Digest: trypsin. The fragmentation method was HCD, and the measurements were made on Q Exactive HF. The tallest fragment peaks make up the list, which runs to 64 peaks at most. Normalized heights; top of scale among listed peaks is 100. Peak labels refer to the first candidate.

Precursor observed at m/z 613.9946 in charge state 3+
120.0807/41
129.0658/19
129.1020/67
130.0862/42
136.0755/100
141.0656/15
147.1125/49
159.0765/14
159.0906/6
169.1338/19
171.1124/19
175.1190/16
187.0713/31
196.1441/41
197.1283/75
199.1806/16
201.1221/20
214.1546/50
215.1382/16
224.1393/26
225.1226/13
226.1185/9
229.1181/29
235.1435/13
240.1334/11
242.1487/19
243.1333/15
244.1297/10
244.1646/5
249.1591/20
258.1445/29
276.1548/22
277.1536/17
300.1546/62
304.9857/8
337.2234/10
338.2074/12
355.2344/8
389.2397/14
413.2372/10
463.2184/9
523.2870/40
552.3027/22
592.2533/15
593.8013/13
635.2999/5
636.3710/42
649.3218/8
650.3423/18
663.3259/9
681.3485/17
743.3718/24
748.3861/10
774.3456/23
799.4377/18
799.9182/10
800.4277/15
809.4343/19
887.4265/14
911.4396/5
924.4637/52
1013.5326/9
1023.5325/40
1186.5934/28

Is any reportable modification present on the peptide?
Nope.

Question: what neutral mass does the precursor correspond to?
1838.962 Da. Working: subtract the proton mass 1.00728 from the m/z, then multiply by 3.

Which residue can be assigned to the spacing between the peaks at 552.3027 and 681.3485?
The peaks are 129.0458 apart, matching glutamate (E) with residue mass 129.0426.

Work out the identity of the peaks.
129.1020 -> y1-H2O | 130.0862 -> y1-NH3 | 136.0755 -> imm Y | 147.1125 -> y1 | 159.0765 -> int GE-CO | 171.1124 -> int LG | 187.0713 -> int GE | 214.1546 -> a2 | 215.1382 -> int EL-CO | 224.1393 -> b2-H2O | 225.1226 -> b2-NH3 | 242.1487 -> b2 | 243.1333 -> int EL | 244.1297 -> int DK | 249.1591 -> int LY-CO | 258.1445 -> y2-H2O | 276.1548 -> y2 | 277.1536 -> int LY | 300.1546 -> int LGE | 337.2234 -> b3-H2O | 338.2074 -> b3-NH3 | 355.2344 -> b3 | 389.2397 -> y3 | 413.2372 -> int LLGE | 463.2184 -> int GELY | 523.2870 -> b5-H2O | 552.3027 -> y4 | 593.8013 -> y9^2 | 636.3710 -> b6-H2O | 650.3423 -> y10^2 | 663.3259 -> y5-H2O | 681.3485 -> y5 | 743.3718 -> y12^2 | 799.4377 -> b7-H2O | 799.9182 -> y13^2 | 809.4343 -> y6 | 924.4637 -> y7 | 1013.5326 -> b9-H2O | 1023.5325 -> y8 | 1186.5934 -> y9

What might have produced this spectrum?
QLLGELYVDKEYLEK - 99%

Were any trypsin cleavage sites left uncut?
Missed cleavage count: 1; located after K10.

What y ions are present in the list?
y1, y2, y3, y4, y5, y6, y7, y8, y9, y10, y12 and y13.

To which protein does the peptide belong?
Outer dynein arm-docking complex subunit 4 (Odad4, Q9D4B2), residues 187 to 201.